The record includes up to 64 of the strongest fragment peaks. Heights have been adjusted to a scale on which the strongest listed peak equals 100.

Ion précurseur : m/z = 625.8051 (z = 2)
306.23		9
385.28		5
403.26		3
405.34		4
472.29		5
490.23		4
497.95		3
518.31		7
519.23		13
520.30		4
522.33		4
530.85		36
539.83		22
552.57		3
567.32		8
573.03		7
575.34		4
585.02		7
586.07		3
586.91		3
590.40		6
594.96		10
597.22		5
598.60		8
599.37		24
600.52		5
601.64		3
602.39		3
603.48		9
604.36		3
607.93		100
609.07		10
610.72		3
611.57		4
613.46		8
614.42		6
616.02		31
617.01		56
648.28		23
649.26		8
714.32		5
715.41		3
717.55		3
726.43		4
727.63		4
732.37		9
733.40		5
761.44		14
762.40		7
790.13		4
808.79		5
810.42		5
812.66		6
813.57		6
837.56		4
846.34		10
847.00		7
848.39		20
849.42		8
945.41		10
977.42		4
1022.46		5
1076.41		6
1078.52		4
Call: ATTESLENVMR
How sure: 0.99
Close rivals: none found
Molecular formula: C50H87N15O20S; Intensity explained: 45%; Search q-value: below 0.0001; Neutral mass: 1249.596 Da
Peak identities: 306.23 [y(2)] | 385.28 [b(4)-18] | 403.26 [b(4)] | 405.34 [y(3)] | 490.23 [b(5)] | 519.23 [y(4)] | 520.30 [y(4)+i] | 530.85 [y(9)-18^2] | 539.83 [y(9)^2] | 617.01 [precursor-18^2] | 648.28 [y(5)] | 649.26 [y(5)+i] | 714.32 [b(7)-18] | 732.37 [b(7)] | 733.40 [b(7)+i] | 761.44 [y(6)] | 762.40 [y(6)+i] | 846.34 [b(8)] | 848.39 [y(7)] | 849.42 [y(7)+i] | 945.41 [b(9)] | 977.42 [y(8)] | 1076.41 [b(10)] | 1078.52 [y(9)]

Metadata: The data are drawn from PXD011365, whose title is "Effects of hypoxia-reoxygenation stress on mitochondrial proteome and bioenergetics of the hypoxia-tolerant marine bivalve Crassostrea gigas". Taxon: Magallana gigas. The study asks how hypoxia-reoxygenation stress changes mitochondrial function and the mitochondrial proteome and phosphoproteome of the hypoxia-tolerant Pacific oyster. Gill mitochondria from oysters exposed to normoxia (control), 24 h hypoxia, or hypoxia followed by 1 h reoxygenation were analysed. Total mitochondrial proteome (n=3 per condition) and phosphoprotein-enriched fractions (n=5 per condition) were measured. Sample conditions: material: gill mitochondria; extract: phosphoprotein-enriched mitochondrial proteins. Protein cleavage by trypsin. Fragments were measured at unit resolution, so match them within 0.5 m/z.